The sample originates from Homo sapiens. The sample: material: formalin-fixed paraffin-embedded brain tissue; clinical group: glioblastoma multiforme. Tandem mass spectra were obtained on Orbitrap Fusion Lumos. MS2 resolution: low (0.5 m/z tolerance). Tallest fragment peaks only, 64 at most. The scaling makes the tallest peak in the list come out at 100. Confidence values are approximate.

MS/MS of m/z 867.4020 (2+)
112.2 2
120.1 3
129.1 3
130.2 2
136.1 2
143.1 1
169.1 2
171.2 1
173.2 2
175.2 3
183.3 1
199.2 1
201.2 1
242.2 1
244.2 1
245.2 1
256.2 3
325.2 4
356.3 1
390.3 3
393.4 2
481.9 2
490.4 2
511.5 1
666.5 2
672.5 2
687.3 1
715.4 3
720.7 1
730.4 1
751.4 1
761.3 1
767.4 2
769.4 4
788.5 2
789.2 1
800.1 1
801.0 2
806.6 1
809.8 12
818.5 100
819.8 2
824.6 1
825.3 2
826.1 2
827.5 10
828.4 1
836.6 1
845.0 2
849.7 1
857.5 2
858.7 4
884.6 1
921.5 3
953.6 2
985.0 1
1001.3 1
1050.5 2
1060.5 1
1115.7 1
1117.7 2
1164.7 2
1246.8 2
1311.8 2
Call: RVS[Phospho]FNEAALFEQSR, 0.99
Monoisotopic mass: 1732.7934 Da; Matched intensity: 57%; Protein: Voltage-dependent calcium channel beta subunit-associated regulatory protein (CBARP, Q8N350); Residues: 131-144; Neutral mass: 1732.789 Da
Peak annotations:
  175.2 y1
  390.3 y3
  666.5 y5
  921.5 y8
  1311.8 y11
  256.2 b2
  325.2 b3-H3PO4
  715.4 b6-H3PO4
  857.5 b8-H3PO4
  1117.7 b10-H3PO4
  1246.8 b11-H3PO4
  129.1 a1
  818.5 p-H3PO4++
  120.1 imm F